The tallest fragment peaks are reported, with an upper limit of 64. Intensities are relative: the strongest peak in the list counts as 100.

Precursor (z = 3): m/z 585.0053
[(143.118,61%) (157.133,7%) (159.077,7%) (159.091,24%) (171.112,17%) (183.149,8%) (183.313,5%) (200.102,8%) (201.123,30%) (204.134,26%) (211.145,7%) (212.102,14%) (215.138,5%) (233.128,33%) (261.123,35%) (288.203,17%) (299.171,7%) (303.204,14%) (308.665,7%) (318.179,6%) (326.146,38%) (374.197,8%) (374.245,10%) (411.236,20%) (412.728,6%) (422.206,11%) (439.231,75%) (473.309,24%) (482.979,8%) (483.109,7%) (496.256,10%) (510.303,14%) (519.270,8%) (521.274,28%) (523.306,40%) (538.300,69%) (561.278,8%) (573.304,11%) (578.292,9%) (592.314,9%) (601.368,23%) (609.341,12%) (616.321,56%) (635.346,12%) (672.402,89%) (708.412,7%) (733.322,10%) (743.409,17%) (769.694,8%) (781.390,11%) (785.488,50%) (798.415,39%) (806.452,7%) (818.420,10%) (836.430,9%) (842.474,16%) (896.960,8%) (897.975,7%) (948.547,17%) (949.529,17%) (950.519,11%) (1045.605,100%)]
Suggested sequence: GIPNNLVPYIAQVAVGK (confident, 99%)
Annotation:
| m/z | ion |
|---|---|
| 204.134 | y2+ |
| 303.204 | y3+ |
| 374.245 | y4+ |
| 473.309 | y5+ |
| 601.368 | y6+ |
| 672.402 | y7+ |
| 785.488 | y8+ |
| 948.547 | y9+ |
| 1045.605 | y10+ |
| 523.306 | y10++ |
| 171.112 | b2+ |
| 496.256 | b5+ |
| 609.341 | b6+ |
| 708.412 | b7+ |
| 592.314 | b6-NH3+ |
| 950.519 | b9-H2O+ |
| 143.118 | a2+ |
| 183.149 | int IP-CO |
| 200.102 | int AQ |
| 211.145 | int IP |
| 212.102 | int PN |
| 233.128 | int PY-CO |
| 261.123 | int PY |
| 299.171 | int AQV |
| 326.146 | int PNN |
| 439.231 | int IPNN |
| 538.300 | int PNNLV |
| 573.304 | int PYIAQ |

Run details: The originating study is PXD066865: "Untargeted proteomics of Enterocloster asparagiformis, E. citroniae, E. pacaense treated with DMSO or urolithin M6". Study of urolithin metabolism by gut Enterocloster species. Cultures of E. asparagiformis, E. citroniae and E. pacaense were treated with urolithin M6 or DMSO vehicle, and untargeted proteomics was used to find proteins induced by the urolithin, leading to a 10-hydroxy urolithin dehydroxylase operon (uxd). Recorded for this sample: material: cell lysate; treatment: vehicle (DMSO); time: 4 h. Protein cleavage by trypsin. Instrument used: Orbitrap Fusion.